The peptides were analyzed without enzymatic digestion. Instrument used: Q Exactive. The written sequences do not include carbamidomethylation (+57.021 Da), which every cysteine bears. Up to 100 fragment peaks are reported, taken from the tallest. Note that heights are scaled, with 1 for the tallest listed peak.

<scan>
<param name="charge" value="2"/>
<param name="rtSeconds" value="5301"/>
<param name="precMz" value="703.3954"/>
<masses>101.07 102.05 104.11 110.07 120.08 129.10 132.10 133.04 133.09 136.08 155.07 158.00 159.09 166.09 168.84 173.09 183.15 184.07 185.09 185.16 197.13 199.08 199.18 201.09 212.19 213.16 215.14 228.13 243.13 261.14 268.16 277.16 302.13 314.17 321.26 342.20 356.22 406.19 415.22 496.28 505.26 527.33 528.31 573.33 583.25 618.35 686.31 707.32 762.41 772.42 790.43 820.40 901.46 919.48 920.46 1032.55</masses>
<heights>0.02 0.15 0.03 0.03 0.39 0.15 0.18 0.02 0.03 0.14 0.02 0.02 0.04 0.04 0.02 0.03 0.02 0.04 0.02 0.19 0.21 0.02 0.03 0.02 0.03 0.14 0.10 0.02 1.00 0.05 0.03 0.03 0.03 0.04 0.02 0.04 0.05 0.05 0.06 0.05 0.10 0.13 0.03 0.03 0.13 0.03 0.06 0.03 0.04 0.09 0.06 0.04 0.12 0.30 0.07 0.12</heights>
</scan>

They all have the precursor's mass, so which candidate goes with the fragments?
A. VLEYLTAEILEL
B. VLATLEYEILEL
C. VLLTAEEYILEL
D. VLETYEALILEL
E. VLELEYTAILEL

Final answer: A, VLEYLTAEILEL. Matched b and y ions: 9 for A, 6 for B, 5 for C, 6 for D and 6 for E.

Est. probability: 0.99
What each peak is: y1 (132.10), y2 (261.14), b2 (213.16), b3 (342.20), b4 (505.26), b5 (618.35), b7 (790.43), b8 (919.48), b9 (1032.55), y2-H2O (243.13), y3-H2O (356.22), b7-H2O (772.42), b8-H2O (901.46), a2 (185.16), int(TA) (173.09), int(LT-H2O) (197.13), int(AE) (201.09), int(LT) (215.14), int(YL) (277.16), int(TAE) (302.13), int(AEI) (314.17), int(LEY) (406.19), int(LTAE) (415.22), imm. E (102.05), imm. Y (136.08)